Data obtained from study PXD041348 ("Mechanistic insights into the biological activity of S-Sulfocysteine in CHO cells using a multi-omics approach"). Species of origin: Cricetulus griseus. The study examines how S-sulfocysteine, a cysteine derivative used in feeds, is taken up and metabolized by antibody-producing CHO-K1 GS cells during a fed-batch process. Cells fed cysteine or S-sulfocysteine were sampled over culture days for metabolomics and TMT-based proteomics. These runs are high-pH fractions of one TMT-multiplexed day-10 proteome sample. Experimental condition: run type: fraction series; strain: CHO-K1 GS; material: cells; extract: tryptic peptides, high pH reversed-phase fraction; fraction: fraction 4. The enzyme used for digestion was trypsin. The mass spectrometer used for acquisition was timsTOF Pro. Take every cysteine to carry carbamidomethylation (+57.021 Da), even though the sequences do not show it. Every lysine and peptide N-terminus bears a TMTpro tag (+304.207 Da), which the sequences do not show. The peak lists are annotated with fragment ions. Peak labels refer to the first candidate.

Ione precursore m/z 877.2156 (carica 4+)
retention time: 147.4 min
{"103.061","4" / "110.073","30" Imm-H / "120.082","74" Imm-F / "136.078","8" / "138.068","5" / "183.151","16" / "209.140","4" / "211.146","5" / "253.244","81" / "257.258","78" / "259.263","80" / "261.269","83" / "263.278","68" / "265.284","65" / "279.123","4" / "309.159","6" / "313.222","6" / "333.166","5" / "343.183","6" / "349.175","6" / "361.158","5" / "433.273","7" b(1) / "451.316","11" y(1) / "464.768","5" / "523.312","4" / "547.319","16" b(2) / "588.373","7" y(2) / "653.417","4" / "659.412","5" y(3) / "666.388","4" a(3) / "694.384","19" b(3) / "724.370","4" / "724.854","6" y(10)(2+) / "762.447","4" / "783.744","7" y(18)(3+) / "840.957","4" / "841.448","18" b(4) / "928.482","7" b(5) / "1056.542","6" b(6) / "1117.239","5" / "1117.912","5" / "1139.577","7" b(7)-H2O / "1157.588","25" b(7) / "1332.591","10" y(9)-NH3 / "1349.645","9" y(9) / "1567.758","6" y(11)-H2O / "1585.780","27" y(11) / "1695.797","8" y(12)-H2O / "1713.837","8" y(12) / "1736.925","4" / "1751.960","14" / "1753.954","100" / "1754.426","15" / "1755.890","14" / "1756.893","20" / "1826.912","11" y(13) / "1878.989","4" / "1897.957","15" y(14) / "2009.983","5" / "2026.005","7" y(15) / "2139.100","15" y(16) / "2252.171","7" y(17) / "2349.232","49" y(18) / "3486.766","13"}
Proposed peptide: QNFFSQTPILQALQHVQASCDEAHK
Match probability: 0.90
Modifications: only the fixed ones
Formula: C142[13C]14H243N39[15N]4O46S
Theoretical neutral mass: 3504.8069 Da
Explained intensity: 36%
Precursor neutral mass: 3504.833 Da
Residues whose order the peaks leave open: Q17-E22